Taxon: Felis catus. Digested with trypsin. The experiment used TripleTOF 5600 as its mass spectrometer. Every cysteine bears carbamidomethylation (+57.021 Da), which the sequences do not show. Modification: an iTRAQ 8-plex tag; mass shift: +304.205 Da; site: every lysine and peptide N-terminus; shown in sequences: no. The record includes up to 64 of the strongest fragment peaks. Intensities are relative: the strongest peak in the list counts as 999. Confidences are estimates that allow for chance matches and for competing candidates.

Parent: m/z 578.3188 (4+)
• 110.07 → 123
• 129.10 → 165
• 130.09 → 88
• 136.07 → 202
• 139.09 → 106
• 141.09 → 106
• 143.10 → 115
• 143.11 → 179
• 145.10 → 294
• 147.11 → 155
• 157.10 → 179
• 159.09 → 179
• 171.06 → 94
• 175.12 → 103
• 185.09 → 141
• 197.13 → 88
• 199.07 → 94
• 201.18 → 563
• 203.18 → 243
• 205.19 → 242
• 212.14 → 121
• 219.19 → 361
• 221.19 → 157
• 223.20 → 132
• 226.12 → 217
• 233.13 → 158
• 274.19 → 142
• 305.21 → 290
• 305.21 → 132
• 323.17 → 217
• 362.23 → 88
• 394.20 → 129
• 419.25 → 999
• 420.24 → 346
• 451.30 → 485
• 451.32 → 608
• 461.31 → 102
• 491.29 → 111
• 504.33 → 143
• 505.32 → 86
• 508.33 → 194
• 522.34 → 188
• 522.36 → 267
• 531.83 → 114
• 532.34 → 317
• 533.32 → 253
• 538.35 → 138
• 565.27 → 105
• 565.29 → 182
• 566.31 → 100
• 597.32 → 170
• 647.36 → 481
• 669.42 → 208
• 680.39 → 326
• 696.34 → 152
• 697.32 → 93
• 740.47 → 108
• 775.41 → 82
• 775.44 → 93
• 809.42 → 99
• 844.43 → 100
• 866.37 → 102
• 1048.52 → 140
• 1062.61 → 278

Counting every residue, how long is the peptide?
16 residues.

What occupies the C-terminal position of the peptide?
Lysine, K.

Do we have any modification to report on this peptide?
No reportable modification.

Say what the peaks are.
451.32 → y_1
522.36 → y_2
669.42 → y_3
740.47 → y_4
1062.61 → y_7
419.25 → b_1
532.34 → b_2
647.36 → b_3
775.41 → b_4
1048.52 → b_7
505.32 → y_2-NH3
844.43 → b_5-H2O
305.21 → whole tag

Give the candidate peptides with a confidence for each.
NLDQSEGLSPPQAFAK (0.99)

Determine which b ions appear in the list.
b1, b2, b3, b4 and b7.

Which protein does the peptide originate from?
26S proteasome non-ATPase regulatory subunit 9 (A0ABI7Z3T4), residues 184 to 199.